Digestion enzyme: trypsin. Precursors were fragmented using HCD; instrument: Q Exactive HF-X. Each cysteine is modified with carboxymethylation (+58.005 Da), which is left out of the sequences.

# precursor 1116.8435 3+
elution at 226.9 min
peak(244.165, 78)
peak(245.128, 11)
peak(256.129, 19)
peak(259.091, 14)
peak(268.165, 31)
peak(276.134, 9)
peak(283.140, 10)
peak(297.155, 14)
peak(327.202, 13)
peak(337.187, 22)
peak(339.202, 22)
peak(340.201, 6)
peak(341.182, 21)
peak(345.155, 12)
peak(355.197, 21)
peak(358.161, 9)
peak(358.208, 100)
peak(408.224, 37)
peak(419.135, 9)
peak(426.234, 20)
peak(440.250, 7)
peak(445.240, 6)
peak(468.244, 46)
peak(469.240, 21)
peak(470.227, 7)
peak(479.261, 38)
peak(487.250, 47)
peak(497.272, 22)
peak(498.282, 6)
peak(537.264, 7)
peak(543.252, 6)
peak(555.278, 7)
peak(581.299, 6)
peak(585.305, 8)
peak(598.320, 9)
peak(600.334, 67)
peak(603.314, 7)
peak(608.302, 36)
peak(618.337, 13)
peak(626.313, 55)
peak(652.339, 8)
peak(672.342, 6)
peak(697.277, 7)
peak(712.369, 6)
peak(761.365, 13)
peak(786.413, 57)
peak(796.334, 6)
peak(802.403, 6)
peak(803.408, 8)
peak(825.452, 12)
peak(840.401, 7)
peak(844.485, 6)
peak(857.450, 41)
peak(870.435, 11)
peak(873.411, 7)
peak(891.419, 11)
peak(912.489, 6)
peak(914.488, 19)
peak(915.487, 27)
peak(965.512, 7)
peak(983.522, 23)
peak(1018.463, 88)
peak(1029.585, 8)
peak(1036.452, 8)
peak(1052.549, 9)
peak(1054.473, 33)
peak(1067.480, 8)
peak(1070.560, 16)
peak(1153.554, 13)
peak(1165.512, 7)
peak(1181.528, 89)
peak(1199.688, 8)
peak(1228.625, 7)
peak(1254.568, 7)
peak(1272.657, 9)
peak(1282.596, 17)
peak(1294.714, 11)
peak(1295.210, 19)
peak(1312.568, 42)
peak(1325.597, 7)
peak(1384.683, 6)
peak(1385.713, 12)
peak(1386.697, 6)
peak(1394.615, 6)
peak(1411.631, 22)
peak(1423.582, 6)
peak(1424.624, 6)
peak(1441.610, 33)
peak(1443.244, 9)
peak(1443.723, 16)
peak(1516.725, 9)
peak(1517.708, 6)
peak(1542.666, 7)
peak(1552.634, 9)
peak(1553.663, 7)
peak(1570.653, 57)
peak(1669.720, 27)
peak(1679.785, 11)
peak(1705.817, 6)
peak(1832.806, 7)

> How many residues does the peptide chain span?
Number of residues: 30.

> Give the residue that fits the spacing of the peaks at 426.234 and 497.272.
The two peaks differ by 71.038; this matches alanine (A), residue mass 71.037.

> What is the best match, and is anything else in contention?
#1 SAPVAAEPFLSGTSSNYVEEMYCAWLENPK	0.99

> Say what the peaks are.
244.165 y2 | 245.128 PF internal | 256.129 b3 | 259.091 EE internal | 268.165 APV internal | 327.202 a4 | 337.187 b4-18 | 339.202 APVA internal | 341.182 y3-17 | 355.197 b4 | 358.161 VEE internal | 358.208 y3 | 408.224 b5-18 | 419.135 CAW internal | 426.234 b5 | 468.244 PVAAE internal | 469.240 y4-18 | 470.227 y4-17 | 479.261 b6-18 | 487.250 y4 | 497.272 b6 | 543.252 WLEN internal | 598.320 a7 | 600.334 y5 | 603.314 PFLSGT internal | 608.302 b7-18 | 626.313 b7 | 786.413 y6 | 857.450 y7 | 870.435 b9 | 965.512 b10-18 | 983.522 b10 | 1018.463 y8 | 1052.549 b11-18 | 1181.528 y9 | 1228.625 b13 | 1312.568 y10 | 1384.683 b15-18 | 1441.610 y11 | 1516.725 b16 | 1552.634 y12-18 | 1570.653 y12 | 1669.720 y13 | 1679.785 b17

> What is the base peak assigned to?
m/z 358.208 is labelled y3, which refers to the last 3 residues (NPK), charge 1+.

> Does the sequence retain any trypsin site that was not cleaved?
None were missed.

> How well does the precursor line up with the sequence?
Since the calculated m/z is 1116.8407, the error works out to +2.5 ppm.